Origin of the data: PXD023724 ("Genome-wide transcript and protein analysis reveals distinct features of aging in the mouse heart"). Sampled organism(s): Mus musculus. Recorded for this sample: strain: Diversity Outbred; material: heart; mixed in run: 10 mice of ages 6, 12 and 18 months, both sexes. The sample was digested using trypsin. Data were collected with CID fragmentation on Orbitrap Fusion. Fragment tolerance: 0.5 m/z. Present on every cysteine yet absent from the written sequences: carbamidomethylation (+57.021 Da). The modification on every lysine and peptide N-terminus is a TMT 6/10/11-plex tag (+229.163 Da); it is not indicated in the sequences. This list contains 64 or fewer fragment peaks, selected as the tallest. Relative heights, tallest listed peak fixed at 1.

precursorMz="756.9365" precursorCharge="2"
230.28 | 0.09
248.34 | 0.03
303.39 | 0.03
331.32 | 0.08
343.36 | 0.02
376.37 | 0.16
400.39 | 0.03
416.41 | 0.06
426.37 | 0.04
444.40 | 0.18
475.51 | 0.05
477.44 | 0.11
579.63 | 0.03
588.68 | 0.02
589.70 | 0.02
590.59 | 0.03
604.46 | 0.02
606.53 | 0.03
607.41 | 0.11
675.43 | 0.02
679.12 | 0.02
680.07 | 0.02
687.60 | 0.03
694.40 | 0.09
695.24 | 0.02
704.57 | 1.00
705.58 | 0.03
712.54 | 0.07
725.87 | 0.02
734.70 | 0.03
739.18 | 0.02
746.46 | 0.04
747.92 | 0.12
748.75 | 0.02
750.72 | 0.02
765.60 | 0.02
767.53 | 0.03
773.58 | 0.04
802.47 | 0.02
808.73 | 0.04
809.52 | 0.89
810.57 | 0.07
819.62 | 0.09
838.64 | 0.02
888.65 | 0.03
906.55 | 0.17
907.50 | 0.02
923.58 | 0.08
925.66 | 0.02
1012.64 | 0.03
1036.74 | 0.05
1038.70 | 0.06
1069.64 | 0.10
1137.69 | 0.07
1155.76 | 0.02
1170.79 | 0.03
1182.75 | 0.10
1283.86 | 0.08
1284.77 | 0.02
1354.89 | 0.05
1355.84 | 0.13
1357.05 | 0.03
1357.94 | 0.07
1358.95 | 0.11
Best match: LGTSSAYEVK
Conf.: very likely, 90%
Intensity explained: 13%
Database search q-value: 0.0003
Observed mass: 1511.858 Da
Order taken from the database: none
Peak annotations: b1 343.36, y1 376.37, b2 400.39, y2 475.51, y3 604.46, b5 675.43, b6 746.46, prec-H2O²⁺ 747.92, y4 767.53, y7 1012.64, b8 1038.70, b9 1137.69, y9 1170.79